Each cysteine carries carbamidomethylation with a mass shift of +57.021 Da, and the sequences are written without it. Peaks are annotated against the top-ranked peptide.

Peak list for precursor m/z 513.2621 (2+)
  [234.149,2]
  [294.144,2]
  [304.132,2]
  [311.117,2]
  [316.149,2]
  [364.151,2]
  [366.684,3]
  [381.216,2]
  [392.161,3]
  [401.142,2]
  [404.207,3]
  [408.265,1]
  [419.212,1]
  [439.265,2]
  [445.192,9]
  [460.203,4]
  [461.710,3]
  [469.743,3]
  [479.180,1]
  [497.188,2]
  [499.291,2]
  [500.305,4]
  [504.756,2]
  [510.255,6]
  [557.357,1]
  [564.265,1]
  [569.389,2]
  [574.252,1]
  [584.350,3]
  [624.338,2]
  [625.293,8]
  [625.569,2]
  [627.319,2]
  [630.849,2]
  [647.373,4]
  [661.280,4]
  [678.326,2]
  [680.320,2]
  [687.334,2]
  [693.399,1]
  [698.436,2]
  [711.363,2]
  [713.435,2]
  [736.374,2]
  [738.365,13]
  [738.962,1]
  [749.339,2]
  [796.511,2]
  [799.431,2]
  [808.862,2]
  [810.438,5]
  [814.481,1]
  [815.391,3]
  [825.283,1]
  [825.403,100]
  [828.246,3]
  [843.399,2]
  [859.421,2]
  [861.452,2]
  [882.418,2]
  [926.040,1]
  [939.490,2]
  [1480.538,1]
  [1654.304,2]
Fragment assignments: {"y_2": 234.149, "y_3": 381.216, "y_4": 510.255, "y_5": 625.293, "y_6": 738.365, "y_7": 825.403, "y_8²⁺": 469.743, "y_7-H2O²⁺": 404.207, "p-NH3²⁺": 504.756, "internal-EFS": 364.151, "internal-SLDE": 445.192, "internal-DEFS": 479.180}
Sequences that fit:
1. SLSLDEFSK - 0.99
Elemental formula: C45H72N10O17 | Monoisotopic mass: 1024.5077 Da | Backbone bonds with an ion: 7 of 8 | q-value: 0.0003 | Order not shown by the fragments: S8-K9

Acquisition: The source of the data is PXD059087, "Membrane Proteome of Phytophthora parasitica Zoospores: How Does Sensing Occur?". The specimen is from Phytophthora nicotianae. Conditions of this sample: material: zoospore flagella membrane fraction; time: zoospore stage; medium: V8 liquid medium, then 2% water agar for 7 days, zoospores released in water; extract: membrane-enriched (Mem-PER), SDS-PAGE gel band in-gel tryptic digest. The sample was digested using trypsin. For these measurements the instrument was timsTOF Pro.